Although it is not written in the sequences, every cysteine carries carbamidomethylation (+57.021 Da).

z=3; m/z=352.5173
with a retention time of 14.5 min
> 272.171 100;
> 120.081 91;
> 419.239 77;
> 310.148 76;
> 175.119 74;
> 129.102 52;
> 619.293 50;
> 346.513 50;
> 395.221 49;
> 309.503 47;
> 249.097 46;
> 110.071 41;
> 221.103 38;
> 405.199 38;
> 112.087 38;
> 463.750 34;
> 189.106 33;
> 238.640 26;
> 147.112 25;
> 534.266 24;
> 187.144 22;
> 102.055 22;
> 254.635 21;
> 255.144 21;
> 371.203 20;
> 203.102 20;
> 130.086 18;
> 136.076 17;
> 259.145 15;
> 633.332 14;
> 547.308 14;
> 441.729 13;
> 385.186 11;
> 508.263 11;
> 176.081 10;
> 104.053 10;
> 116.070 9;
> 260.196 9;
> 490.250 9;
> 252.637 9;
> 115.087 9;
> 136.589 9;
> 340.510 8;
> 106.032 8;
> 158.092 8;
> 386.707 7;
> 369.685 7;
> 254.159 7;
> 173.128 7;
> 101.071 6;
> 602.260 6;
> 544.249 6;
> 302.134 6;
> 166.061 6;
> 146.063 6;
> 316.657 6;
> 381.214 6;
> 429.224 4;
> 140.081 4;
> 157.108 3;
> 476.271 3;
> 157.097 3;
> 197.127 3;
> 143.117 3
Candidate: EHRVDFPR
Assignment confidence: 0.85
Elemental formula: C46H70N16O13; Intensity explained: 68%; Cleavages seen: 7 of 7
Fragment ions: 102.06 a1 | 110.07 Imm-H | 112.09 Imm-R-NH3 | 120.08 Imm-F | 136.59 y2 2+ | 157.11 y1-H2O | 158.09 y1-NH3 | 175.12 y1 | 203.10 b3-H2O 2+ | 249.10 b2-H2O | 252.64 b4-H2O 2+ | 254.16 y2-H2O | 255.14 y2-NH3 | 272.17 y2 | 309.50 y7 3+ | 310.15 b5-H2O 2+ | 346.51 precursor-H2O 3+ | 371.20 int RVD | 386.71 y6-NH3 2+ | 395.22 y6 2+ | 405.20 b3-H2O | 419.24 y3 | 463.75 y7 2+ | 508.26 int HRVD | 534.27 y4 | 619.29 b5-H2O | 633.33 y5

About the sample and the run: Sample organism: Homo sapiens. Conditions of this sample: material: ejaculated spermatozoa. Enzyme: trypsin. How were the ions fragmented? By HCD.